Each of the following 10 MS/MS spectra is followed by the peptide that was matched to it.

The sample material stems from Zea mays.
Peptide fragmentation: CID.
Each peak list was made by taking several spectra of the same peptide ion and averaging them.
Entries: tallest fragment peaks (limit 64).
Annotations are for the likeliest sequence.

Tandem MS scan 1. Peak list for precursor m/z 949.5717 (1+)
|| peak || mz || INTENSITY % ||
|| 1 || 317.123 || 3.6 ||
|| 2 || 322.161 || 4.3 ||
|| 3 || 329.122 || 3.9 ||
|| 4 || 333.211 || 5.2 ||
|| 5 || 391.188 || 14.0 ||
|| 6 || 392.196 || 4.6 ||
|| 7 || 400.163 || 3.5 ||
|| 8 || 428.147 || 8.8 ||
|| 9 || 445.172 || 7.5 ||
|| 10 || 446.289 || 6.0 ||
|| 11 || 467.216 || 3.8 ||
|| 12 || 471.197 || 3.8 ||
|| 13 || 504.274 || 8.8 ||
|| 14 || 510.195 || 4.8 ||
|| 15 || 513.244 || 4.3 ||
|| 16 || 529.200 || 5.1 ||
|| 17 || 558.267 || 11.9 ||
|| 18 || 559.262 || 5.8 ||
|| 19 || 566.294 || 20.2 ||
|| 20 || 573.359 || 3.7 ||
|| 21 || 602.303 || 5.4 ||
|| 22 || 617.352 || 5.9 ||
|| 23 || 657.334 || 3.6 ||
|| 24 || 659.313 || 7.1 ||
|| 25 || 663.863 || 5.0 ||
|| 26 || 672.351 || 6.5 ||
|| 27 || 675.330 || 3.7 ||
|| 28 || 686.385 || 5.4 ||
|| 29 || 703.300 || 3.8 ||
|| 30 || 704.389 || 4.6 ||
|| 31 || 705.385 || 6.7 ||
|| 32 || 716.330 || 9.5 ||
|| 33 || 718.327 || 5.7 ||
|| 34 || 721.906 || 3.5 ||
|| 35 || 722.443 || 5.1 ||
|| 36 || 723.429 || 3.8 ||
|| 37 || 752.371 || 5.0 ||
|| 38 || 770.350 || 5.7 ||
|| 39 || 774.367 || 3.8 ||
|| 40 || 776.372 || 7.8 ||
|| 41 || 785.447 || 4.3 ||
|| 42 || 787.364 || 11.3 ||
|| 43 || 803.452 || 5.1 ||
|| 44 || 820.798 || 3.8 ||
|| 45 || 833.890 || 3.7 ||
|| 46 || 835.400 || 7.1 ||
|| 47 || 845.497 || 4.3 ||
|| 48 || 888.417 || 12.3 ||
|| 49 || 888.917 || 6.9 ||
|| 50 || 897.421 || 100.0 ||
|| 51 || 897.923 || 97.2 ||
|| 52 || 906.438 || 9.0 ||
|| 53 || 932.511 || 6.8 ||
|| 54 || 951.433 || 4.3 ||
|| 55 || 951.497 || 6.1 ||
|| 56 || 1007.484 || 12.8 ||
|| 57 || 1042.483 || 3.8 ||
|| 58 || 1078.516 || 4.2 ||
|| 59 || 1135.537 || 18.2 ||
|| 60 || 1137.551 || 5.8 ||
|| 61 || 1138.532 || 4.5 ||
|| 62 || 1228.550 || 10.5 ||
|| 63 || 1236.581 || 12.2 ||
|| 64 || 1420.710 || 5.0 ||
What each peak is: 333.211 = y3, 391.188 = b3, 392.196 = b3 M+1, 446.289 = y4, 504.274 = b4, 617.352 = b5, 686.385 = b6-H2O, 704.389 = b6, 722.443 = y6, 785.447 = b7-H2O, 803.452 = b7, 932.511 = precursor-NH3
Rank 1: NLYIISVK
Match probability: 90%
Runners-up: n/a
Share of listed intensity explained: 13%
Backbone bonds with an ion: 6 of 7
Residues the ladder does not order: N1-L2

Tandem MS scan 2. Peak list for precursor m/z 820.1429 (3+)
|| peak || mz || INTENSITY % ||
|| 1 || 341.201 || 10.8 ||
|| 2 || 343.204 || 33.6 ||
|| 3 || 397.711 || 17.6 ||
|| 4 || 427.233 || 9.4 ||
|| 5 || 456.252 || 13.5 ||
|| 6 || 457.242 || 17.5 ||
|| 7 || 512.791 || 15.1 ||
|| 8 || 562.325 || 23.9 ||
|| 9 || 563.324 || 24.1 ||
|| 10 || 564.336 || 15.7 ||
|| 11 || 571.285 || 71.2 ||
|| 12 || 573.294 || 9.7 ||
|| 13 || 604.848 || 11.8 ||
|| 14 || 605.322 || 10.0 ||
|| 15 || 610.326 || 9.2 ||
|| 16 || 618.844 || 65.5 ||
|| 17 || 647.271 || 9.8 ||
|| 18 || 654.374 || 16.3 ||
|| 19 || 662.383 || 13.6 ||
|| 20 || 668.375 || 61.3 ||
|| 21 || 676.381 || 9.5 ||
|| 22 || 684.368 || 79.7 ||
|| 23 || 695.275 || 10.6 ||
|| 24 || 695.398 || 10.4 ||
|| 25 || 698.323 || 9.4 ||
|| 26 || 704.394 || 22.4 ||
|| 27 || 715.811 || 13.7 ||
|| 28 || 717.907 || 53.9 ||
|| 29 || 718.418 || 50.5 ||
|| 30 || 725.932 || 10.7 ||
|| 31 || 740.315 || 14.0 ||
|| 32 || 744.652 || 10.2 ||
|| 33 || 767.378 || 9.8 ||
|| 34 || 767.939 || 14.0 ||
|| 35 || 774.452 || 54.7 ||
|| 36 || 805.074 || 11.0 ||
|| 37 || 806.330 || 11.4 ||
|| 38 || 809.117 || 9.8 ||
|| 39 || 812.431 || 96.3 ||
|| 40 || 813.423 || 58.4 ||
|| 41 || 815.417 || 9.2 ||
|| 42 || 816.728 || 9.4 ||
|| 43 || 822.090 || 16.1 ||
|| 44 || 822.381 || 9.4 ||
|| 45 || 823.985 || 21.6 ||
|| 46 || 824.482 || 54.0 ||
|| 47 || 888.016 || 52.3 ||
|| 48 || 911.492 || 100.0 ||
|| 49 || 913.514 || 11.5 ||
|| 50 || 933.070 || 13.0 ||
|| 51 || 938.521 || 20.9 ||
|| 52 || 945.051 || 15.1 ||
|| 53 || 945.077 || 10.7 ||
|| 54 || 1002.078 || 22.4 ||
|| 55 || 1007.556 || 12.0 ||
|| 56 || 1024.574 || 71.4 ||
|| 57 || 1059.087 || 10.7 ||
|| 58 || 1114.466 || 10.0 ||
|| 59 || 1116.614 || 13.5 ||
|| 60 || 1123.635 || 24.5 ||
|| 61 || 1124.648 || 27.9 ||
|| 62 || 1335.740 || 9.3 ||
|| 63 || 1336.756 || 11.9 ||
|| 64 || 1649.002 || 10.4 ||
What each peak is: 343.204 = y3, 456.252 = y8++, 457.242 = y4, 512.791 = y9++, 562.325 = y10++, 571.285 = y5, 610.326 = b11-NH3++, 618.844 = b11++, 668.375 = b12++, 684.368 = y6, 704.394 = y13++, 717.907 = b13++, 718.418 = b13++ M+1, 774.452 = b14++, 812.431 = y7, 813.423 = y7 M+1, 823.985 = b15++, 888.016 = b16++, 911.492 = y8, 938.521 = b8, 1007.556 = y9-NH3, 1024.574 = y9, 1116.614 = y20++, 1123.635 = y10, 1124.648 = y10 M+1, 1335.740 = b12, 1336.756 = b12 M+1
Rank 1: LLESRPELIGQVVLVQINNPAR
Match probability: 99%
Runners-up: n/a
Share of listed intensity explained: 69%
Backbone bonds with an ion: 12 of 21
Residues the ladder does not order: E3-L8, G10-Q11, P20-R22

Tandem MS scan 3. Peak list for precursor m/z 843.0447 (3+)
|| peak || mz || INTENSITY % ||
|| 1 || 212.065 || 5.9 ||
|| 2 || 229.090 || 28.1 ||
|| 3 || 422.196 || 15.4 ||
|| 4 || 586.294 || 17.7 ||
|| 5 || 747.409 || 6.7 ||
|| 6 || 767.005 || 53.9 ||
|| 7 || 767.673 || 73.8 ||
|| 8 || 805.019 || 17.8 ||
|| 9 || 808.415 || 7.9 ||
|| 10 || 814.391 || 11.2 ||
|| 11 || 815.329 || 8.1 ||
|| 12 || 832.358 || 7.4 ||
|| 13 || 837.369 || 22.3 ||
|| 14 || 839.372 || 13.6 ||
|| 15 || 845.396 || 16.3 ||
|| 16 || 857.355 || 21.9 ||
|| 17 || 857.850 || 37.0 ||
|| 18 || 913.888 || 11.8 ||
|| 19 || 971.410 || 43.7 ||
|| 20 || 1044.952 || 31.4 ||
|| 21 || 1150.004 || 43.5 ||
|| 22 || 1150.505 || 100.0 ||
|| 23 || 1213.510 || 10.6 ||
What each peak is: 212.065 = b2-NH3, 229.090 = b2, 422.196 = b4-NH3, 586.294 = b5, 767.005 = y19+++, 805.019 = y20+++, 814.391 = b7, 837.369 = precursor-NH3+++, 857.355 = y14++, 857.850 = y14++ M+1, 913.888 = y15++, 971.410 = y16++, 1044.952 = y17++, 1150.004 = y19++, 1150.505 = y19++ M+1
Rank 1: NNPLFDISTDHPATYYEDMQR
Match probability: 90%
Runners-up: n/a
Share of listed intensity explained: 76%
Backbone bonds with an ion: 6 of 20
Residues the ladder does not order: P3-L4, S8-R21

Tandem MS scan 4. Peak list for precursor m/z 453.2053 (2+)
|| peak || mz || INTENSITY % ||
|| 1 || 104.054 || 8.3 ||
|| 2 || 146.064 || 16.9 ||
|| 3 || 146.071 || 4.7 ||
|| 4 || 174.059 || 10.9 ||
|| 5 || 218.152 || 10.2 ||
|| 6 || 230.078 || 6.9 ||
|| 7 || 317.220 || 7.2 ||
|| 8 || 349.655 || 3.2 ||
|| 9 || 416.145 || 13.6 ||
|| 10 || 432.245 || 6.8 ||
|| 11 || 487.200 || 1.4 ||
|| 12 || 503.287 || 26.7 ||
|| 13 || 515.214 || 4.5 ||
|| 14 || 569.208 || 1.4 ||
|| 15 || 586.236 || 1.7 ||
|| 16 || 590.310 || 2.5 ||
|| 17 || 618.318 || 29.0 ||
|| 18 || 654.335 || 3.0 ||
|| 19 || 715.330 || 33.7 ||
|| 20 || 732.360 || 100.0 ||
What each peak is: 104.054 = imm. M, 146.064 = a1, 174.059 = b1, 218.152 = y2, 230.078 = int(ND), 317.220 = y3, 416.145 = int(NDAD), 432.245 = y4, 503.287 = y5, 618.318 = y6, 715.330 = y7-NH3, 732.360 = y7
Rank 1: (+42.01)-MNDADVAK
Match probability: 99%
Runners-up: n/a
Share of listed intensity explained: 92%
Backbone bonds with an ion: 6 of 7
Residues the ladder does not order: A7-K8

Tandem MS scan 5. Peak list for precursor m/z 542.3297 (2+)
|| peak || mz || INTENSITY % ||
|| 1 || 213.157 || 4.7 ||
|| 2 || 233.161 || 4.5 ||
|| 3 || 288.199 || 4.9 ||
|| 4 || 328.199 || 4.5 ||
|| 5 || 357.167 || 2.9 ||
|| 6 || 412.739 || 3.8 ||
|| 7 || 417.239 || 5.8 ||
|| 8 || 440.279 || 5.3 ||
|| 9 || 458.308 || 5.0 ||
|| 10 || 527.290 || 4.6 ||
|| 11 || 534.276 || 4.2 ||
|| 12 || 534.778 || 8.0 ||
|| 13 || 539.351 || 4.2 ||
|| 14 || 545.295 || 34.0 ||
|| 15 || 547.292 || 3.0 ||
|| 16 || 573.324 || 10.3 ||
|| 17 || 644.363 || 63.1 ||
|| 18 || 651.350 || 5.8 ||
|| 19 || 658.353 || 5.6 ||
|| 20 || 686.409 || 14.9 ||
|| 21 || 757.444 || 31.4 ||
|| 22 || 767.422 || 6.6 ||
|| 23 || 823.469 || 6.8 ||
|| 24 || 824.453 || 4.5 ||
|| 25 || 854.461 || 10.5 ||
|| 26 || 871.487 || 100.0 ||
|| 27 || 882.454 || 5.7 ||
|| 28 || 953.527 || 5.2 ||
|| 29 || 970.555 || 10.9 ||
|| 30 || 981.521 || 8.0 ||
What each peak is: 213.157 = b2, 288.199 = y2, 357.167 = int(VQE), 417.239 = y3, 440.279 = b4, 527.290 = y4-H2O, 539.351 = b5, 545.295 = y4, 644.363 = y5, 757.444 = y6, 854.461 = y7-NH3, 871.487 = y7, 953.527 = y8-NH3, 970.555 = y8
Rank 1: LVNLVQEIR
Match probability: 99%
Runners-up: n/a
Share of listed intensity explained: 74%
Backbone bonds with an ion: 7 of 8
Residues the ladder does not order: I8-R9

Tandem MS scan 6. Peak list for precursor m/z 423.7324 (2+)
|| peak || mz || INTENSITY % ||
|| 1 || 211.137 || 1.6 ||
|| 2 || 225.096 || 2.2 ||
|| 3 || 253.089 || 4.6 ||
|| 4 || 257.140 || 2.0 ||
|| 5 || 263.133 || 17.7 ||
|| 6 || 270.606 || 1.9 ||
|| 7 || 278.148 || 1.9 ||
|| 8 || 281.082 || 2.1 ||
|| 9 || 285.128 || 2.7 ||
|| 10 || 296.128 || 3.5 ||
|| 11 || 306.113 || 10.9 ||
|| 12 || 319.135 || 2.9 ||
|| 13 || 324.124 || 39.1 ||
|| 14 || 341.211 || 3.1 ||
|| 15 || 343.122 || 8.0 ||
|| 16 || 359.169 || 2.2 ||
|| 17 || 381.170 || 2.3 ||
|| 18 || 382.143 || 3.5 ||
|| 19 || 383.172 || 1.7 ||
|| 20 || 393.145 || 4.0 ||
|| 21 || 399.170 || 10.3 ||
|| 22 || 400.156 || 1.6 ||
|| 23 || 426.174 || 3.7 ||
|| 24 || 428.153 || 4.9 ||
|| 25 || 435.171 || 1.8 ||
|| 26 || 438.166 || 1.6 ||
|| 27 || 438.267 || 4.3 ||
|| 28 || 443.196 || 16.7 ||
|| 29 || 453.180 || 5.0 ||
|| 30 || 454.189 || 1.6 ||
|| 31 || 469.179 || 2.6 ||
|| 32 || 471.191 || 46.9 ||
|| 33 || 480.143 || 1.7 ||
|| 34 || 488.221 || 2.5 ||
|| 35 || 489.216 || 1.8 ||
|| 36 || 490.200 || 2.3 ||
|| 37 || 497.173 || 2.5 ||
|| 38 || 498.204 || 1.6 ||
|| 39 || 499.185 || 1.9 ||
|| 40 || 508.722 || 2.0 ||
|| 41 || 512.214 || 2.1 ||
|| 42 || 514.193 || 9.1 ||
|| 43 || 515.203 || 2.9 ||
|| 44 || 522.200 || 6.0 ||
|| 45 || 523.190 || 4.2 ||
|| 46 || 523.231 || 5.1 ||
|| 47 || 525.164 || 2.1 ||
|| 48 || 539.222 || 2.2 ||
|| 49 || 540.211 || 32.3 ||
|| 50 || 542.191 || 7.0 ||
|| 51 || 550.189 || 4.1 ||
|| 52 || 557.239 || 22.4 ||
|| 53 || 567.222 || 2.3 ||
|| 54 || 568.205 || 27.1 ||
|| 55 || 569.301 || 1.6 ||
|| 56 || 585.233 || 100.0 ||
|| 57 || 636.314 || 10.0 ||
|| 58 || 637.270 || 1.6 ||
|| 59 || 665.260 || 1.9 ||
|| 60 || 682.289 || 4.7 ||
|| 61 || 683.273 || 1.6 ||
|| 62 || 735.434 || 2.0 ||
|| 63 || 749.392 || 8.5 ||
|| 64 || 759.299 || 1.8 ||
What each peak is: 211.137 = b2, 278.148 = y2, 438.267 = b4, 523.231 = y4, 569.301 = b5, 636.314 = y5, 749.392 = y6
Rank 1: PLINMMK
Match probability: 90%
Runners-up: n/a
Share of listed intensity explained: 7%
Backbone bonds with an ion: 5 of 6
Residues the ladder does not order: M6-K7

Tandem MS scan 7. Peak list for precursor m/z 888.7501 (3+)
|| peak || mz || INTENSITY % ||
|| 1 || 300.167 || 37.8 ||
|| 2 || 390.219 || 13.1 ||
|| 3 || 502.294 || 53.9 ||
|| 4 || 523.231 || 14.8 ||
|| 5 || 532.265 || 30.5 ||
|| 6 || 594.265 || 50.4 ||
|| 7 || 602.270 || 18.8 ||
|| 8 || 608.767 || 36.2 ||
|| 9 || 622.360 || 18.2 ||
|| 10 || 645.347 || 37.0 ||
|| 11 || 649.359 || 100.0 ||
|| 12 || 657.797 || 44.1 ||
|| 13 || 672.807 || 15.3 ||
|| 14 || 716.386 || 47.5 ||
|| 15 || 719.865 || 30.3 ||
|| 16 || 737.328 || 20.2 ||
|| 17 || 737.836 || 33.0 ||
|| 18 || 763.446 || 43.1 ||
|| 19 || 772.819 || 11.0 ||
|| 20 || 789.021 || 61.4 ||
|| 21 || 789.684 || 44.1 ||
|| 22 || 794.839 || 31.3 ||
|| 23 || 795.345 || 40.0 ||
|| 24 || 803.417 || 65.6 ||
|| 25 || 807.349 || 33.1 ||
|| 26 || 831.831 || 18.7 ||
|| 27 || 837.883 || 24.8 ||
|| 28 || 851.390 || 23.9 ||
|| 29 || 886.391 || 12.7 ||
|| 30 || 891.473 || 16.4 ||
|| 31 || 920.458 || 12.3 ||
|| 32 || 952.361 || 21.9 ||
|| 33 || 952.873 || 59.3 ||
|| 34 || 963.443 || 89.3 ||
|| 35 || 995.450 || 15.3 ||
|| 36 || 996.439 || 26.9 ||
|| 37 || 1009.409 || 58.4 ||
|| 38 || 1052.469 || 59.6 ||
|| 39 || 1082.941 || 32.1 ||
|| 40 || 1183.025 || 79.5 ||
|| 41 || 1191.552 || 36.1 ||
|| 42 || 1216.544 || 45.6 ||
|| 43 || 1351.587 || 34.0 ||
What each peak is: 300.167 = b2, 532.265 = y4, 645.347 = y5, 672.807 = b12++, 716.386 = y6, 737.328 = b13++, 737.836 = b13++ M+1, 789.021 = y21+++, 794.839 = b14++, 795.345 = b14++ M+1, 803.417 = y7, 851.390 = b15++, 963.443 = y8, 1183.025 = y21++, 1191.552 = y10, 1216.544 = b11
Rank 1: LWPGNHAPEDVQEDLC(+57.02)SALEDLR
Match probability: 90%
Runners-up: n/a
Share of listed intensity explained: 43%
Backbone bonds with an ion: 10 of 22
Residues the ladder does not order: L1-W2, P3-V11, E20-R23

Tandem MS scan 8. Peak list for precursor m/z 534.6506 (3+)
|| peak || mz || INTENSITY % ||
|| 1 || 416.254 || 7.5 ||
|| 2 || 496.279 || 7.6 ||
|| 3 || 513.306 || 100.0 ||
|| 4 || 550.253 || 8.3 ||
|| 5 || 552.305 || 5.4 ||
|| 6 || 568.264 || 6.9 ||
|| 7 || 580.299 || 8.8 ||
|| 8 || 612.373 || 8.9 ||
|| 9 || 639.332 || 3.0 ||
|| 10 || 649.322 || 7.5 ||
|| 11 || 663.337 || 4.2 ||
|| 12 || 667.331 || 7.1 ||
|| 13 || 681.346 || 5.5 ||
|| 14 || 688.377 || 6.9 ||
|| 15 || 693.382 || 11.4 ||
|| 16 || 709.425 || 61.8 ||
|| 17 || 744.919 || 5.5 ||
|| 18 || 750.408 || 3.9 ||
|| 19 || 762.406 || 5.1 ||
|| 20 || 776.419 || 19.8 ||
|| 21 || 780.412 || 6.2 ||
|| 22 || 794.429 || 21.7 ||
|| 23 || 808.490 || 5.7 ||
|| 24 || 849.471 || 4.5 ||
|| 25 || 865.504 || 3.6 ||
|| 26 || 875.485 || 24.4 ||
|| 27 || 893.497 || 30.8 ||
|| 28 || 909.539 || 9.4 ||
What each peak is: 416.254 = y3, 496.279 = y4-NH3, 513.306 = y4, 552.305 = a5, 580.299 = b5, 612.373 = y5, 688.377 = y12++, 693.382 = b6, 709.425 = y6, 744.919 = y13++, 776.419 = b7-H2O, 794.429 = b7, 808.490 = y7, 865.504 = a8, 875.485 = b8-H2O, 893.497 = b8, 909.539 = y8
Rank 1: LIESHLTVPVPLQR
Match probability: 99%
Runners-up: n/a
Share of listed intensity explained: 84%
Backbone bonds with an ion: 9 of 13
Residues the ladder does not order: E3-H5, L12-R14

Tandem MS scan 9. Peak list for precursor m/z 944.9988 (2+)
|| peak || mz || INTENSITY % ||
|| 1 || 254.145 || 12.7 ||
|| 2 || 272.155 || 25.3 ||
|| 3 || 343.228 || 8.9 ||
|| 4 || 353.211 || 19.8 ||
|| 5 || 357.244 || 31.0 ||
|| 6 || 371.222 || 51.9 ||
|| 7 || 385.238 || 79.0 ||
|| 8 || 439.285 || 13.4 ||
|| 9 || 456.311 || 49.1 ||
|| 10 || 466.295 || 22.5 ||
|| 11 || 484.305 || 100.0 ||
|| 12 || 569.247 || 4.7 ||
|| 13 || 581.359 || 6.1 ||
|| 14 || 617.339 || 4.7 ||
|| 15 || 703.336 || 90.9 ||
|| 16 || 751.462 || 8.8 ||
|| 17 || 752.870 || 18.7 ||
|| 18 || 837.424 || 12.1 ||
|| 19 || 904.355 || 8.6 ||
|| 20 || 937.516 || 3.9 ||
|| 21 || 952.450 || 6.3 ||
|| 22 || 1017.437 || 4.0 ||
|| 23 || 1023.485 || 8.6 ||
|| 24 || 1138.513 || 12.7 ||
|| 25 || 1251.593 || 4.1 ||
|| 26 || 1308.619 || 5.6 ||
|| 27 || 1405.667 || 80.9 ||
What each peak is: 254.145 = b3-H2O, 272.155 = b3, 357.244 = a4, 371.222 = y3-H2O, 385.238 = b4, 456.311 = a5, 466.295 = b5-H2O, 484.305 = b5, 569.247 = int(PGLDAD), 581.359 = b6, 617.339 = y5, 703.336 = y13++, 751.462 = b8, 752.870 = y14++, 837.424 = y7, 937.516 = b10, 952.450 = y8, 1023.485 = y9, 1138.513 = y10, 1251.593 = y11, 1308.619 = y12, 1405.667 = y13
Rank 1: LSALVPGLDADGYDLLEK
Match probability: 99%
Runners-up: n/a
Share of listed intensity explained: 92%
Backbone bonds with an ion: 10 of 17
Residues the ladder does not order: L1-A3, G12-Y13, D14-K18

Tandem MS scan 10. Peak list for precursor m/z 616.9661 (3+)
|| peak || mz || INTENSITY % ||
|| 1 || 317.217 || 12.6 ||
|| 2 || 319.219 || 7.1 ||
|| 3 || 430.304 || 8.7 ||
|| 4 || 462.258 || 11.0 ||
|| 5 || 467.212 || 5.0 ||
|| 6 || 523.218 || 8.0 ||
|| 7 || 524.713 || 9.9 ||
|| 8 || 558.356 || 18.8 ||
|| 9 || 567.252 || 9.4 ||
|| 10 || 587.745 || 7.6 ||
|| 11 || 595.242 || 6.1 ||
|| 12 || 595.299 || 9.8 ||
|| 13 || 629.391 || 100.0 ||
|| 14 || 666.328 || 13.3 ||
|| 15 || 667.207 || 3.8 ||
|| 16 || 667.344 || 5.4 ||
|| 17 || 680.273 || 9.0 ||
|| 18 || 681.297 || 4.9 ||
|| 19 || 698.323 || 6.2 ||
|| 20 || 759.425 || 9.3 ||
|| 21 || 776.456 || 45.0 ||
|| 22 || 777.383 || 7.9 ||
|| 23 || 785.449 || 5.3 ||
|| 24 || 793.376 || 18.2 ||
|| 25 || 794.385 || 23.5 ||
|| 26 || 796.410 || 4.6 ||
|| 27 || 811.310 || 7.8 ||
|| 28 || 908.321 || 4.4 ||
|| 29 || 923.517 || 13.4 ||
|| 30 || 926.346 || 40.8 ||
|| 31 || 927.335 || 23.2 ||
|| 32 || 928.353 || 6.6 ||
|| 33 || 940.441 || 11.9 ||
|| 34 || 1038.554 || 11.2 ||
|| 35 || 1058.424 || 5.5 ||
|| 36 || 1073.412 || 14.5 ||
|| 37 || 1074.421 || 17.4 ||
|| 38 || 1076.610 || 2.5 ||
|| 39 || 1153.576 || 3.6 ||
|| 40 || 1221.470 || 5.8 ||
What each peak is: 317.217 = y3, 430.304 = y4, 462.258 = y8++, 558.356 = y5, 567.252 = a5, 595.242 = b5, 629.391 = y6, 759.425 = y7-NH3, 776.456 = y7, 811.310 = b7, 908.321 = b8-H2O, 923.517 = y8, 926.346 = b8, 927.335 = b8 M+1, 928.353 = b8 M+2, 1038.554 = y9, 1073.412 = b9, 1074.421 = b9 M+1, 1153.576 = y10
Rank 1: MKDGYTDDFFAQILGK
Match probability: 99%
Runners-up: n/a
Share of listed intensity explained: 68%
Backbone bonds with an ion: 9 of 15
Residues the ladder does not order: M1-Y5, L14-K16